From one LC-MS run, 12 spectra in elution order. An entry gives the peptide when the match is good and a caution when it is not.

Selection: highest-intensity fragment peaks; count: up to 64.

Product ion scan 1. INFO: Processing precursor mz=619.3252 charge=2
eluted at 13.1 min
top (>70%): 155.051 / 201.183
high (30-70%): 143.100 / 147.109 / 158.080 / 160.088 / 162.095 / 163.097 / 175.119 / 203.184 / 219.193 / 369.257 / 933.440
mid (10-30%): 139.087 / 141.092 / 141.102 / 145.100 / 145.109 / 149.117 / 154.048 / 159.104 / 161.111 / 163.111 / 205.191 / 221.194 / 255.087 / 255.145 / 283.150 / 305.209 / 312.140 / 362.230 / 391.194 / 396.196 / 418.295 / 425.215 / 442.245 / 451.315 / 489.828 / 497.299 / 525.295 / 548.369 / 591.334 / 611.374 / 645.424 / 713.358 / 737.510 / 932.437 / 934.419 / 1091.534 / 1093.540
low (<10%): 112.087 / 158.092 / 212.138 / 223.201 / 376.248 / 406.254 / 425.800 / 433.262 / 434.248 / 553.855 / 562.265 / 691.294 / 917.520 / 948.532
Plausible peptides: {"(itraq8)-GYP(ox)GTP(ox)GPR": 0.40, "other": 0.60}
Labelled peaks:
  112.087 imm R-NH3
  158.092 y1-NH3+
  175.119 y1+
  255.145 y2-NH3+
  362.230 b1+
  425.215 y4-NH3+
  442.245 y4+
  497.299 a2+
  525.295 b2+
  713.358 y7+

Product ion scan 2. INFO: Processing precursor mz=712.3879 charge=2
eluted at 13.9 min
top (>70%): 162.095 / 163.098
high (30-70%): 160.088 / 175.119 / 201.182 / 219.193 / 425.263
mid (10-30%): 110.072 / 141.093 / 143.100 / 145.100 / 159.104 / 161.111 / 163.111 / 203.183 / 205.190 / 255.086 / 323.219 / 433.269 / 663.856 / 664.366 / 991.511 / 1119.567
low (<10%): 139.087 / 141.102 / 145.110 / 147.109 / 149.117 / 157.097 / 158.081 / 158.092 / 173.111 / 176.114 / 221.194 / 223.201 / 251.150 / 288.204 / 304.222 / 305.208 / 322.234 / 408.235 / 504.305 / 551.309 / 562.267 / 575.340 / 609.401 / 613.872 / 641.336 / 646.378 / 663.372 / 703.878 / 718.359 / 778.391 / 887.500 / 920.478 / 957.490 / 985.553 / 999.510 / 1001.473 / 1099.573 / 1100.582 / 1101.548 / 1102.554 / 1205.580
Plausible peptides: {"(itraq8)-QAAAHTDHLR": 0.99}
Molecular formula: C53[13C]7H98N21[15N]O18
Labelled peaks:
  110.072 imm H
  158.092 y1-NH3+
  175.119 y1+
  288.204 y2+
  408.235 y3-NH3+
  425.263 y3+
  433.269 b1+
  504.305 b2+
  575.340 b3+
  641.336 y5+
  646.378 b4+
  703.878 precursor-NH3++
  778.391 y6+
  920.478 y8+
  991.511 y9+
  999.510 b7+
  1119.567 b8-NH3+

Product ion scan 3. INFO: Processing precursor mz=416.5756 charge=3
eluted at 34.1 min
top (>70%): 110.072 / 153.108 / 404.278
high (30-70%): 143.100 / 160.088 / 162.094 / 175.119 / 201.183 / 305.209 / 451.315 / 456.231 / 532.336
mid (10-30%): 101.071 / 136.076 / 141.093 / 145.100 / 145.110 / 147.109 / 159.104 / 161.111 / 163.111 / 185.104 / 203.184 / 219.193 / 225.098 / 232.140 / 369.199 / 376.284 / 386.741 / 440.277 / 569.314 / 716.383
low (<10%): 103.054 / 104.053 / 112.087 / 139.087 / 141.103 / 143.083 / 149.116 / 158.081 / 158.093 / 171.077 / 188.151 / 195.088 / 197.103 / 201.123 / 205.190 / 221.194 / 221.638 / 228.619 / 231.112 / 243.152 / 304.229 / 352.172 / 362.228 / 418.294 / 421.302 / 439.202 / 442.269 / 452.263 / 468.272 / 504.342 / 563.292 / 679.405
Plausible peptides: {"(itraq8)-VQFLSHGR": 0.99}
Molecular formula: C49[13C]7H90N17[15N]O14
Labelled peaks:
  101.071 imm Q
  110.072 imm H
  112.087 imm R-NH3
  158.093 y1-NH3+
  175.119 y1+
  185.104 y3++
  228.619 y4++
  232.140 y2+
  352.172 y3-NH3+
  369.199 y3+
  376.284 a1+
  404.278 b1+
  439.202 y4-NH3+
  456.231 y4+
  504.342 a2+
  532.336 b2+
  569.314 y5+
  679.405 b3+
  716.383 y6+

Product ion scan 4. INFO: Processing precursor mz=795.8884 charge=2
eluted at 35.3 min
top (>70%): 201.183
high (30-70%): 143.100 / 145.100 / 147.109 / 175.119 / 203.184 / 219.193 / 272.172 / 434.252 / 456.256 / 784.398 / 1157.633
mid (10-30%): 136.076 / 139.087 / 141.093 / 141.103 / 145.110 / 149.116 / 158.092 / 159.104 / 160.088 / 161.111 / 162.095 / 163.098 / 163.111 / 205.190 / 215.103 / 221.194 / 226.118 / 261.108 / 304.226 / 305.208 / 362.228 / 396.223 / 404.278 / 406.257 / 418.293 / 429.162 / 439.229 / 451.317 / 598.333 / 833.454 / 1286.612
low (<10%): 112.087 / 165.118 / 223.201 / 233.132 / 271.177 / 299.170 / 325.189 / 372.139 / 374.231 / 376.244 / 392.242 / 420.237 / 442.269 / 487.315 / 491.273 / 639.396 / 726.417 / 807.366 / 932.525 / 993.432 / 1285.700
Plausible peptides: {"(itraq8)-SGNEN(deam)GEFYLR": 0.55, "other": 0.45}
Labelled peaks:
  112.087 imm R-NH3
  136.076 imm Y
  158.092 y1-NH3+
  175.119 y1+
  271.177 y2-NH3+
  392.242 b1+
  598.333 y4+
  784.398 y6+
  807.366 b5+
  993.432 b7+

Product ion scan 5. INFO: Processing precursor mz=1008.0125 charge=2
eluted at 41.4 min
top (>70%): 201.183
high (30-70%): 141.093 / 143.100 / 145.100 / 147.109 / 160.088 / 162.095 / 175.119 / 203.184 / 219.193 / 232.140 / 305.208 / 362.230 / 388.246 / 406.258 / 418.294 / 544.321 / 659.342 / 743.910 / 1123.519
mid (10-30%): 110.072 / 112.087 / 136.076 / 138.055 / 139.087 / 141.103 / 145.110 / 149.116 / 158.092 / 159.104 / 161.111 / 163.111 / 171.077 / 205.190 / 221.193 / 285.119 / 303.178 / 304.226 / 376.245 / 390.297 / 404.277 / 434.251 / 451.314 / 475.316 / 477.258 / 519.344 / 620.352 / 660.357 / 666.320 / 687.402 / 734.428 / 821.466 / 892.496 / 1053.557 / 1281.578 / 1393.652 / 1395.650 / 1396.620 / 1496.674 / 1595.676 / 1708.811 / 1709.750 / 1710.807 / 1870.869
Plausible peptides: {"(itraq8)-TLTNSAPMTQSFQER": 0.99}
Molecular formula: C78[13C]7H139N24[15N]O29S
Labelled peaks:
  112.087 imm R-NH3
  158.092 y1-NH3+
  175.119 y1+
  406.258 b1+
  519.344 b2+
  666.320 y5+
  734.428 b4+
  821.466 b5+
  892.496 b6+
  1123.519 y9+
  1281.578 y11+
  1395.650 y12+
  1496.674 y13+

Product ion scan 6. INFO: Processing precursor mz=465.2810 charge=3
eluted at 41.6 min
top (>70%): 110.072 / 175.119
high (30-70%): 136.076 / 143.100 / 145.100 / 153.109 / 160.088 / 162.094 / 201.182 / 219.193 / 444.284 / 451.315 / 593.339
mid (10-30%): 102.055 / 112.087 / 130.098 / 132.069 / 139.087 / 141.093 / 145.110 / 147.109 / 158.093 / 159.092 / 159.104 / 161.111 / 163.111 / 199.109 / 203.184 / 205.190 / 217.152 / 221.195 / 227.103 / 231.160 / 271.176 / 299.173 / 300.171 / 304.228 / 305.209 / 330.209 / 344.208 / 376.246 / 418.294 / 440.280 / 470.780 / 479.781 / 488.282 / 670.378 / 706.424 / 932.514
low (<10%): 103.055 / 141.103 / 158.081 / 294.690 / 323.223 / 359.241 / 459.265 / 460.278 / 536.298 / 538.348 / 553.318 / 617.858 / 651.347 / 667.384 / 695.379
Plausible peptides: {"(itraq8)-RPEIGTFLR selected as M+1": 0.99}
Molecular formula: C56[13C]7H105N18[15N]O16
Labelled peaks:
  102.055 imm E
  112.087 imm R-NH3
  158.093 y1-NH3+
  175.119 y1+
  231.160 b1++
  271.176 y2-NH3+
  344.208 b3++
  470.780 b6-H2O++
  479.781 b6++
  553.318 b7++
  593.339 y5+
  670.378 b3-NH3+
  706.424 y6+
  932.514 y8+

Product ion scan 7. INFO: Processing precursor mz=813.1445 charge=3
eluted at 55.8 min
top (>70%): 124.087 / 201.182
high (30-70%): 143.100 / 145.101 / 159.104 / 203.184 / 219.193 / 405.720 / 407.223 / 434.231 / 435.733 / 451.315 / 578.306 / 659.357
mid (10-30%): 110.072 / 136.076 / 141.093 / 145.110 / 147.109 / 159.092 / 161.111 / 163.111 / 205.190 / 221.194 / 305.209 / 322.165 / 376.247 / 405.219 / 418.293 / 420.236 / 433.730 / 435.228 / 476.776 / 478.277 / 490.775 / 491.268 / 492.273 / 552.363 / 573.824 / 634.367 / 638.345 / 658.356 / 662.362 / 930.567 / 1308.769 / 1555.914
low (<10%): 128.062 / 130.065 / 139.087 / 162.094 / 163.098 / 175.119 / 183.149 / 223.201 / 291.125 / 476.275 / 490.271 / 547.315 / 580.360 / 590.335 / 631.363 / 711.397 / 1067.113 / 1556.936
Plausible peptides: not identified

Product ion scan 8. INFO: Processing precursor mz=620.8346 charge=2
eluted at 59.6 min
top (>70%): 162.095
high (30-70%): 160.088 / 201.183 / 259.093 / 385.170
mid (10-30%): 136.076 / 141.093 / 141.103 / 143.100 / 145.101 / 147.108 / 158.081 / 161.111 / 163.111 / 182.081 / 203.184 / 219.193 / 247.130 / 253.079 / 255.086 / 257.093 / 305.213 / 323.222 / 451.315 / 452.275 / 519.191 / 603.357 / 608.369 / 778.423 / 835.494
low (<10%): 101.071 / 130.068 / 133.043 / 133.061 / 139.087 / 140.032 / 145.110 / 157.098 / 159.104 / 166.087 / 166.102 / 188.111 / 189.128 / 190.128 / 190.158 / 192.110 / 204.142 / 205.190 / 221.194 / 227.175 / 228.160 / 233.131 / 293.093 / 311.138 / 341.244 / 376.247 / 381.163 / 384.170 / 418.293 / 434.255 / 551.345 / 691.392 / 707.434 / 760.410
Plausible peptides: {"(itraq8)-FVGVQLC(cam)N": 0.80, "other": 0.20}
Labelled peaks:
  101.071 imm Q
  133.043 imm C(cam)
  133.061 y1+
  293.093 y2+
  305.213 tag ion
  452.275 b1+
  551.345 b2+
  608.369 b3+
  707.434 b4+
  835.494 b5+

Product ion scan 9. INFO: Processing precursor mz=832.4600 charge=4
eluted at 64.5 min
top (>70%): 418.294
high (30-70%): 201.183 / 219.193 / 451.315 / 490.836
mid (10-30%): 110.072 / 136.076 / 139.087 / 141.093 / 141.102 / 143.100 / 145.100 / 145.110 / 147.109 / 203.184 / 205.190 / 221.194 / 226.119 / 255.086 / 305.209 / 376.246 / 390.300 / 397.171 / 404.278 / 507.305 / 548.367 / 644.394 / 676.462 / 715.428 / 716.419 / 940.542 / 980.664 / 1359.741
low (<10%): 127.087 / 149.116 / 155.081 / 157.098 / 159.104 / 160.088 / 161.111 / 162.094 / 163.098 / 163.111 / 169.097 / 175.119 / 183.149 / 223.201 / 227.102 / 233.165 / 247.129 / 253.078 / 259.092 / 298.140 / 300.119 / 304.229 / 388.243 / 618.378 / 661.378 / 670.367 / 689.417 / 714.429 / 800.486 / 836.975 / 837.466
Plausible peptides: {"(itraq8)-IPEAPAGPPSDFGLFLSDDDPK(itraq8)K(itraq8) selected as M+1": 0.85, "other": 0.15}
Molecular formula: C131[13C]21H237N34[15N]3O45
Labelled peaks:
  226.119 int. PAG
  298.140 int. PEA
  300.119 int. PSD
  305.209 tag ion
  390.300 a1+
  397.171 int. PPSD
  418.294 b1+
  451.315 y1+
  490.836 y3++
  644.394 b3+
  715.428 b4+
  836.975 y9++
  940.542 b7+
  980.664 y3+

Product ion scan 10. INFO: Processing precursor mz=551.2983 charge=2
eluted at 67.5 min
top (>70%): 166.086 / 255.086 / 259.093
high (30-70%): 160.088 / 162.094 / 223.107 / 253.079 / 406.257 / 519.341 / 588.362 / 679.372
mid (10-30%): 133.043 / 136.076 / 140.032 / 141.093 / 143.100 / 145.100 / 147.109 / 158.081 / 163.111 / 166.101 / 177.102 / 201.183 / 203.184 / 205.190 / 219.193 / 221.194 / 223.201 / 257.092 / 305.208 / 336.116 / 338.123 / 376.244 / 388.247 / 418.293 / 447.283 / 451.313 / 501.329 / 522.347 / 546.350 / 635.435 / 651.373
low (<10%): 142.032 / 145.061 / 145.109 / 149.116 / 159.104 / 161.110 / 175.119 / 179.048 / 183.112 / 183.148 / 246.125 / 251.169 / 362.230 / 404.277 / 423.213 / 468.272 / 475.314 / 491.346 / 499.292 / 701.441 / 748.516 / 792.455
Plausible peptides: {"(itraq8)-TLC(cam)LSGF": 0.98}
Molecular formula: C42[13C]7H80N11[15N]O14S
Labelled peaks:
  133.043 imm C(cam)
  166.086 y1+
  223.107 y2+
  406.257 b1+
  491.346 a2+
  501.329 b2-H2O+
  519.341 b2+
  651.373 a3+
  679.372 b3+
  792.455 b4+

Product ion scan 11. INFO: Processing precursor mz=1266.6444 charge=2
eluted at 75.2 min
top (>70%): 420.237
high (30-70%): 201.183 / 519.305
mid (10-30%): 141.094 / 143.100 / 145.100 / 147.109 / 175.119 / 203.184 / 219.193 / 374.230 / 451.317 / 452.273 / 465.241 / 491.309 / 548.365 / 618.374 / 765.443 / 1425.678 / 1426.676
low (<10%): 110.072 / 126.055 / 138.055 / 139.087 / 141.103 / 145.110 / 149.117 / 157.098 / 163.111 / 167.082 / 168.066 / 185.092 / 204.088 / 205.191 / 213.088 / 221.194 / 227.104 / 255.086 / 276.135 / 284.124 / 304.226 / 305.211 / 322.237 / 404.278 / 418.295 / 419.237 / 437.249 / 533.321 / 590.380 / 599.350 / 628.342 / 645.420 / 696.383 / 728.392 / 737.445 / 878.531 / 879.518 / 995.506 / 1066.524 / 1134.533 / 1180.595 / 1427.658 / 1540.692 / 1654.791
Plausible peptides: {"(itraq8)-DVVFLIDGSQSAGPEFQYVR selected as M+1": 0.50, "(itraq8)-DVVFLIDGSQ(deam)SAGPEFQYVR": 0.25, "other": 0.25}
Deamidation and a 13C precursor both add about 1 Da.
Labelled peaks (best match):
  175.119 y1+
  227.104 int. PE
  276.135 int. FQ
  284.124 int. GPE
  305.211 tag ion
  419.237 y3-H2O+
  420.237 b1+
  437.249 y3+
  491.309 a2+
  519.305 b2+
  590.380 a3+
  618.374 b3+
  737.445 a4+
  765.443 b4+
  878.531 b5+
  995.506 y8+
  1066.524 y9+
  1425.678 y13+
  1426.676 y13+ isotope
  1540.692 y14+

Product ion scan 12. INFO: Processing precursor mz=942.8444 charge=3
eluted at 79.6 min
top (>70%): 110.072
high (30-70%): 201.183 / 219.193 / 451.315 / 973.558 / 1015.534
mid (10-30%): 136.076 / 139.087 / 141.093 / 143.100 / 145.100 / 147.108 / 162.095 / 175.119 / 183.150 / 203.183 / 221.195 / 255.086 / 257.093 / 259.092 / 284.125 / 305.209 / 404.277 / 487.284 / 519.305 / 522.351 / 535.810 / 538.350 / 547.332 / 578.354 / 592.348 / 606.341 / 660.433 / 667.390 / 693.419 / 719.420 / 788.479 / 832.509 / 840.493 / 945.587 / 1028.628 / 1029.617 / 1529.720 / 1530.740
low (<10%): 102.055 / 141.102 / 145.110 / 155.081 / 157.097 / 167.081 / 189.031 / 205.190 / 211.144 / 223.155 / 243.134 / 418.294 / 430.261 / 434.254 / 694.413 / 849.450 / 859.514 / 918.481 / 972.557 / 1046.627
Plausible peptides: {"(itraq8)-VDSILLTHIGDDNLPGINSMLQR selected as M+1": 0.99}
Molecular formula: C115[13C]7H205N34[15N]O39S
Labelled peaks:
  110.072 imm H
  175.119 y1+
  305.209 tag ion
  404.277 b1+
  519.305 b2+
  578.354 a3+
  592.348 b8++
  606.341 b3+
  719.420 b4+
  832.509 b5+
  849.450 b13++
  918.481 y8+
  945.587 b6+
  1015.534 y9+
  1028.628 b7-H2O+
  1046.627 b7+
  1529.720 y14+

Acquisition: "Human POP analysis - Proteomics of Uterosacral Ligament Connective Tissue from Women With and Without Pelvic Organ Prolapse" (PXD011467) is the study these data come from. The sample was obtained from Homo sapiens. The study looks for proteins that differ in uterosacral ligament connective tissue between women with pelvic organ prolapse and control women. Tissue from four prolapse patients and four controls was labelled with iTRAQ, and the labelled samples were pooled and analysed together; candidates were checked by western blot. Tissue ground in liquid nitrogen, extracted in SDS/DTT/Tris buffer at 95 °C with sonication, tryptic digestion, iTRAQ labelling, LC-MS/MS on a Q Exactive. The proteins underwent trypsin digestion. Which instrument? Q Exactive.